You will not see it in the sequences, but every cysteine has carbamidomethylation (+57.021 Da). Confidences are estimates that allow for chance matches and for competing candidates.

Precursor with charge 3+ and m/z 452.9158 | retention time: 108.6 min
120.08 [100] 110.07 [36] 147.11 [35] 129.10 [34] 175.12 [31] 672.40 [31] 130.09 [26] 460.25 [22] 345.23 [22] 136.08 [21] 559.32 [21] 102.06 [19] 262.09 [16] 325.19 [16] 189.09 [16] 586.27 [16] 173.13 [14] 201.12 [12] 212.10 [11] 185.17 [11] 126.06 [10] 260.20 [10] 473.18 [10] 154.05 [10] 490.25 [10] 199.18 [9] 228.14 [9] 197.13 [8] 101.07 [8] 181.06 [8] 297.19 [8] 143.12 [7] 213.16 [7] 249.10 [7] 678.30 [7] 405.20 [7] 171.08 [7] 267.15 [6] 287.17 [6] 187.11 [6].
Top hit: NM[Oxidation]PNIVLVDAVR
Match probability: 99%
Intensity explained: 28%
Bond coverage: 8 of 11
Organism: Caenorhabditis elegans
Observed mass: 1355.726 Da
Order taken from the database: N1-M2, P3-N4, A10-V11
Marked peaks:
| m/z | ion |
|---|---|
| 175.12 | y1 |
| 262.09 | b2 |
| 325.19 | int PNI |
| 345.23 | y3 |
| 460.25 | y4 |
| 473.18 | b4 |
| 559.32 | y5 |
| 586.27 | b5 |
| 672.40 | y6 |

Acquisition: Species in the dataset: Caenorhabditis elegans and Homo sapiens. Protein digestion was performed with trypsin. Instrument: Q Exactive HF (fragmentation by HCD).